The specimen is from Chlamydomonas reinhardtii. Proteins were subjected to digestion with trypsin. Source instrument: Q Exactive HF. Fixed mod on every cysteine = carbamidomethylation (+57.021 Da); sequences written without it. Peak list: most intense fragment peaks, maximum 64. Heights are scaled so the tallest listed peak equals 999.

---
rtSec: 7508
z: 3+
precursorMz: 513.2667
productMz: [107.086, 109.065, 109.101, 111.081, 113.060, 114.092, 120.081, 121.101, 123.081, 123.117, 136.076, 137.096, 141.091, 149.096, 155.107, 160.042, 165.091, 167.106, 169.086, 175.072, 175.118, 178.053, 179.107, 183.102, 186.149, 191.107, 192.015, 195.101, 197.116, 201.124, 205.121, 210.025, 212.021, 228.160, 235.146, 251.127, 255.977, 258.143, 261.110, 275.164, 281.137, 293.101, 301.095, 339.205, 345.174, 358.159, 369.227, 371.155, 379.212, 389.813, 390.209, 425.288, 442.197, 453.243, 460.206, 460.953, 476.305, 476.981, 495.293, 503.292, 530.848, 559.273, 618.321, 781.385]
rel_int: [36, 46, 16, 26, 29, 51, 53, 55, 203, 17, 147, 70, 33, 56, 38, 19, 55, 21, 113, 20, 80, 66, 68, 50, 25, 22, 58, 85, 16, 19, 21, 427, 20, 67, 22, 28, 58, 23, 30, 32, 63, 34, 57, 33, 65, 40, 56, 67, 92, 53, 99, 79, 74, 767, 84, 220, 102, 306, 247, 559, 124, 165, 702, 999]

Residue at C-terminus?
R (arginine).

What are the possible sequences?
{"DSSVAVVVYDITNR": "99%"}

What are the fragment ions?
136.076,imm. Y
175.072,a2
175.118,y1
258.143,int(SVA)
345.174,int(SSVA)
371.155,b4-H2O
390.209,y3
442.197,b5-H2O
460.206,b5
503.292,y4
559.273,b6
618.321,y5
781.385,y6